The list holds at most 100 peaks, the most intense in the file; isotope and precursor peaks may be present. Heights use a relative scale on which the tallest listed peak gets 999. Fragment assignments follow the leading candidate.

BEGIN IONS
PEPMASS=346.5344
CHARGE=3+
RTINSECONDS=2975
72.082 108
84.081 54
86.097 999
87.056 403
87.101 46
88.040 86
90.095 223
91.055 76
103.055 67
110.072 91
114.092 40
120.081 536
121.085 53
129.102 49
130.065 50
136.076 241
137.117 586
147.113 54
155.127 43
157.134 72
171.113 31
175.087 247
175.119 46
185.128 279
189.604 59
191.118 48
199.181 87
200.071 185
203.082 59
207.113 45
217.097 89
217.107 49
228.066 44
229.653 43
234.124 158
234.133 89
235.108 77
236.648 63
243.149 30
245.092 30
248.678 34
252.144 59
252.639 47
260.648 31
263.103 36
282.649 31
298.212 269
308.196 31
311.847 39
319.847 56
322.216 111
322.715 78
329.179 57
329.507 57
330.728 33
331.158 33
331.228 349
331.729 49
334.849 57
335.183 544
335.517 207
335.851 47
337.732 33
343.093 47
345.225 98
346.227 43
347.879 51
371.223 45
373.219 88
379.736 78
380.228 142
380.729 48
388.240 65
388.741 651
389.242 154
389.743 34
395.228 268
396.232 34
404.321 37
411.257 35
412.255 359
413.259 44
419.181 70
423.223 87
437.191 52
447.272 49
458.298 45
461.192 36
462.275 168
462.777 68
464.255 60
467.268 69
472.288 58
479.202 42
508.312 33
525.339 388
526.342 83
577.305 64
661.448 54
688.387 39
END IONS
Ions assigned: 86.10 = Imm-L/I, 388.74 = y6^2+, 120.08 = Imm-F, 87.06 = a1, 525.34 = y4, 412.26 = y3, 331.23 = y5^2+, 185.13 = y1, 298.21 = y2, 395.23 = y3-17, 462.28 = y7^2+, 234.12 = a2, 389.24 = y6^2+ iso1, 380.23 = y6-17^2+, 88.04 = Imm-D, 526.34 = y4 iso1, 379.74 = y6-18^2+, 235.11 = internal FD-28, 462.78 = y7^2+ iso1, 252.14 = internal DK[Label:13C(6)15N(2)], 661.45 = y5, 121.09 = Imm-F iso1, 331.73 = y5^2+ iso1, 380.73 = y6-17^2+ iso1, 87.10 = Imm-L/I iso1, 413.26 = y3 iso1, 263.10 = internal FD, 396.23 = y3-17 iso1, 389.74 = y6^2+ iso2, 508.31 = y4-17, 245.09 = b2-17
Leading candidate: NFDK[Label:13C(6)15N(2)]LNIR[Label:13C(6)15N(4)] (almost certain, 99%)
Mods: a heavy SILAC label on K4 and a heavy SILAC label on R8
Elemental formula: C33[13C]12H74N8[15N]6O13
Calculated mass: 1036.5784 Da
Precursor error: +2.8 ppm
Observed mass: 1036.581 Da
Stretches of unproven order: none

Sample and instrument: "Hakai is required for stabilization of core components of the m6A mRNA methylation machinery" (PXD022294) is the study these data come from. The sample is from Drosophila melanogaster. Sample details: strain: S2R+; material: cells; silac mix: Hakai knockdown (heavy) vs lacZ control knockdown (light), forward. The protease here was trypsin. Acquisition details: instrument Q Exactive Plus, fragmentation HCD.